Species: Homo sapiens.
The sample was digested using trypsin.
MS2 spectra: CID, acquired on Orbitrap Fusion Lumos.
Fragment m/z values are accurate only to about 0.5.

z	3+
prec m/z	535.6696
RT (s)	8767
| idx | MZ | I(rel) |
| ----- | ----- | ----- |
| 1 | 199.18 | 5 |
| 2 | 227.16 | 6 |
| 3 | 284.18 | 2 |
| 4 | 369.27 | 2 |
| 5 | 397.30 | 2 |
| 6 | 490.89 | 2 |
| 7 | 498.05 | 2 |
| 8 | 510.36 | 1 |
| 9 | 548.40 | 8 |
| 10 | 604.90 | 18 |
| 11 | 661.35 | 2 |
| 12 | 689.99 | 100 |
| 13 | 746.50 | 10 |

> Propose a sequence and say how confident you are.
ILGLLDAYLK[+229.1629]TR
Probability correct: 0.99

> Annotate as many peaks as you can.
  746.50 y4
  548.40 y7 2+
  604.90 y8 2+
  661.35 y9 2+
  689.99 y10 2+
  498.05 y11 3+
  227.16 b2
  284.18 b3
  397.30 b4
  510.36 b5
  199.18 a2
  369.27 a4

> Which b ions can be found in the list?
b2, b3, b4 and b5.